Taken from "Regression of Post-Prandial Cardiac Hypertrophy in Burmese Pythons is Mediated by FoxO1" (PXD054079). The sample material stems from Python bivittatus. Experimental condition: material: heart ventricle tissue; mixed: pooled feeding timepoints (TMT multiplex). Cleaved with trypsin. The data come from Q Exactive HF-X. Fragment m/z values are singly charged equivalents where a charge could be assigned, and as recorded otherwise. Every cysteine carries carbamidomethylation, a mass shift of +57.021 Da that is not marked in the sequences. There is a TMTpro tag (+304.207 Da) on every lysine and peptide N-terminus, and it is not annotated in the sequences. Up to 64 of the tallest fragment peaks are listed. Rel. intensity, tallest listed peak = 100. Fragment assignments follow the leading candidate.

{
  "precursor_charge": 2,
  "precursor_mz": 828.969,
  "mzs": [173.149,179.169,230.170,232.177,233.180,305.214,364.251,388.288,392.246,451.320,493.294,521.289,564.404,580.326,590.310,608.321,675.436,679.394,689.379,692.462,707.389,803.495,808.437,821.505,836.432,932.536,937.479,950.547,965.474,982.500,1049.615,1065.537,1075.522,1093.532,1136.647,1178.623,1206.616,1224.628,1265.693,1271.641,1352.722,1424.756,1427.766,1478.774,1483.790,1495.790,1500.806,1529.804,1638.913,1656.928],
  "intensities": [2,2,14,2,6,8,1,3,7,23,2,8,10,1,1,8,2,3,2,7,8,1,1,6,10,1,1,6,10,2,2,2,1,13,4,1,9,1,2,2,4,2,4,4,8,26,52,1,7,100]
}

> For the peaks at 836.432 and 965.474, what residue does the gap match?
The gap amounts to 129.042; the matching residue is glutamate (E) at residue mass 129.043.

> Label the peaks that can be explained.
y1 (451.320), y2 (564.404), y3 (692.462), y4 (821.505), y5 (950.547), y6 (1049.615), y7 (1136.647), y8 (1265.693), b1 (392.246), b2 (521.289), b3 (608.321), b4 (707.389), b5 (836.432), b6 (965.474), b7 (1093.532), b8 (1206.616), y3-NH3 (675.436), y4-H2O (803.495), y5-H2O (932.536), b3-H2O (590.310), b4-H2O (689.379), b7-H2O (1075.522), a1 (364.251), a2 (493.294), a3 (580.326), a4 (679.394), a5 (808.437), a6 (937.479), a7 (1065.537), a8 (1178.623), p (1656.928), tag ion (305.214)

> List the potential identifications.
SESVEEQLK
Est. probability: 99%
Lower-ranked matches: none close